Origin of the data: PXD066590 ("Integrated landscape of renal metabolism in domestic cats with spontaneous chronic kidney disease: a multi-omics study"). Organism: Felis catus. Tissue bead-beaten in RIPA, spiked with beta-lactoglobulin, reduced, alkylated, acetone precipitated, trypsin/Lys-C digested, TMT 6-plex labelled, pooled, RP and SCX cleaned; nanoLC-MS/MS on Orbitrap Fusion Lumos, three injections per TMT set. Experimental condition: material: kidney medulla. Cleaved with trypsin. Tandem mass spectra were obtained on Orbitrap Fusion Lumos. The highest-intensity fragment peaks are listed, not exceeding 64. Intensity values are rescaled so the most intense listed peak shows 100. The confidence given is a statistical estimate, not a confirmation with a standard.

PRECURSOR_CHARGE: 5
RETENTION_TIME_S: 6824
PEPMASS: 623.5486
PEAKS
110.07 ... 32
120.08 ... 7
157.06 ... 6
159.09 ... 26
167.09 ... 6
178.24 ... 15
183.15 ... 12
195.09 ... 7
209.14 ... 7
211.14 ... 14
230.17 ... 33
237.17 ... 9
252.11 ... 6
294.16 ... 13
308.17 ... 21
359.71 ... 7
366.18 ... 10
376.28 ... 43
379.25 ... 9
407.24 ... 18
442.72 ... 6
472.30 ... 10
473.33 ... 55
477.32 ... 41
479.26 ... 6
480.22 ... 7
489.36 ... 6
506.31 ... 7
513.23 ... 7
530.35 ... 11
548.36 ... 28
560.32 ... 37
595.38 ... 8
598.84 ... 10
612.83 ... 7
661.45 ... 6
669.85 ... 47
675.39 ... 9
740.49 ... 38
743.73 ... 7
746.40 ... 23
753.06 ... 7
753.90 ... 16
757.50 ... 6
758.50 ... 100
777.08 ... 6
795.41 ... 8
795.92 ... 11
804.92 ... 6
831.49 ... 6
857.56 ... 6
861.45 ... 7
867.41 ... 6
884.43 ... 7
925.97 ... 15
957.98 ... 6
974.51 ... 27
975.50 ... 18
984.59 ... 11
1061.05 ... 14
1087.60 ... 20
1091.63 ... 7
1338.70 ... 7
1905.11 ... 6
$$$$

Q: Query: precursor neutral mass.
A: Subtract 1.00728 from the m/z and multiply the result by 5: 3112.707 Da.

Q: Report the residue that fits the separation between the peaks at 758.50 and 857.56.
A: That is a gap of 99.06, so it matches valine (V) (residue mass 99.07).

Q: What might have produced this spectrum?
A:
1. SDK(tmt)WIDIHNPATNEVIGHVPLATK(tmt) (confidence 99%)

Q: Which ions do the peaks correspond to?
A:
- 110.07: immonium H
- 159.09: immonium W
- 167.09: internal GH-CO
- 183.15: internal PL-CO
- 195.09: internal GH
- 211.14: internal PL
- 230.17: whole tag
- 252.11: internal HN
- 294.16: internal GHV
- 308.17: internal IGH
- 366.18: internal DIH
- 376.28: y1
- 407.24: internal VIGH
- 477.32: y2
- 479.26: b10 3+
- 480.22: internal DIHN
- 513.23: internal PATNE
- 530.35: y3-H2O
- 548.36: y3
- 560.32: b3
- 612.83: b8 2+
- 661.45: y4
- 669.85: b9 2+
- 740.49: y5-H2O
- 746.40: b4
- 753.06: b18 3+
- 753.90: b11 2+
- 758.50: y5
- 795.41: b12-H2O 2+
- 795.92: b12-H2O 2+ isotope
- 857.56: y6
- 861.45: b13 2+
- 925.97: b14 2+
- 974.51: b6
- 975.50: b15 2+
- 1087.60: b7
- 1338.70: b9

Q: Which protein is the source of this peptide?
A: methylmalonate-semialdehyde dehydrogenase (CoA acylating) (ALDH6A1, A0ABI8AAA9), residues 88 to 111.

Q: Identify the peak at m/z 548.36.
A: The signal at m/z 548.36 corresponds to y3, namely the last 3 residues (ATK), charge 1+.